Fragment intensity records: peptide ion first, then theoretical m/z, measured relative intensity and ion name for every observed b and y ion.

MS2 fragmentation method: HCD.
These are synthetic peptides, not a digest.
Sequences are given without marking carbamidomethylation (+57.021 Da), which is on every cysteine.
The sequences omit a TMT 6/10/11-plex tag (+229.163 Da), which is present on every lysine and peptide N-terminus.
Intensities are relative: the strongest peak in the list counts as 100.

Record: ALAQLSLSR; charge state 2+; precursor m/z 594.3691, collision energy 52
175.119 67 y1
262.151 15 y2
301.207 95 b1
375.235 5 y3
414.291 96 b2
462.267 7 y4
485.328 100 b3
575.351 7 y5
613.387 83 b4
703.410 2 y6
726.471 11 b5
774.447 5 y7
813.503 3 b6
887.531 2 y8

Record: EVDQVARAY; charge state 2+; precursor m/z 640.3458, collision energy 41
182.081 13 y1
253.118 7 y2
359.213 36 b1
409.219 6 y3
458.281 18 b2
480.257 6 y4
514.290 13 b7^2
549.809 2 b8^2
573.308 96 b3
579.325 6 y5
701.367 100 b4
707.383 68 y6
800.435 29 b5
822.410 11 y7
871.472 15 b6
921.479 23 y8

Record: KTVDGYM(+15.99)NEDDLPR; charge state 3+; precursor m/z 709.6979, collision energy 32
175.119 12 y1
272.172 12 y2
294.218 4 b1^2
344.742 8 b2^2
385.256 62 y3
394.276 15 b3^2
451.789 100 b4^2
480.300 12 b5^2
500.283 27 y4
561.832 19 b6^2
615.310 8 y5
635.349 8 b7^2
814.406 8 b10^2
858.395 8 y7
871.919 23 b11^2
902.571 4 b4
1225.515 8 y10

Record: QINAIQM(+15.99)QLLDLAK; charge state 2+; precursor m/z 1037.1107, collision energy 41
358.229 100 b1
376.276 60 y1
447.313 34 y2
471.313 36 b2
560.397 59 y3
585.356 69 b3
656.393 71 b4
675.424 20 y4
769.477 36 b5
788.508 14 y5
897.536 17 b6
901.592 7 y6
1029.651 3 y7

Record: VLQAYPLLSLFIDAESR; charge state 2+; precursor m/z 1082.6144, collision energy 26
175.119 12 y1
262.151 20 y2
329.239 48 b1
391.194 2 y3
442.323 37 b2
462.231 58 y4
570.381 47 b3
577.258 6 y5
641.418 57 b4
690.342 5 y6
762.409 1 y13^2
804.482 91 b5
837.410 7 y7
950.494 4 y8
1014.619 12 b7
1037.526 17 y9
1127.703 14 b8
1150.610 7 y10
1214.735 5 b9
1263.694 5 y11
1327.819 5 b10
1360.747 100 y12
1474.887 5 b11
1523.810 32 y13
1587.971 3 b12
1594.848 28 y14
1702.998 17 b13
1722.906 17 y15
1835.990 22 y16

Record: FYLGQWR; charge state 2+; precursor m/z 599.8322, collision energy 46
175.119 93 y1
361.198 13 y2
377.239 98 b1
489.257 6 y3
540.302 100 b2
546.278 13 y4
653.386 34 b3
659.362 10 y5
710.407 33 b4
822.426 14 y6
838.466 8 b5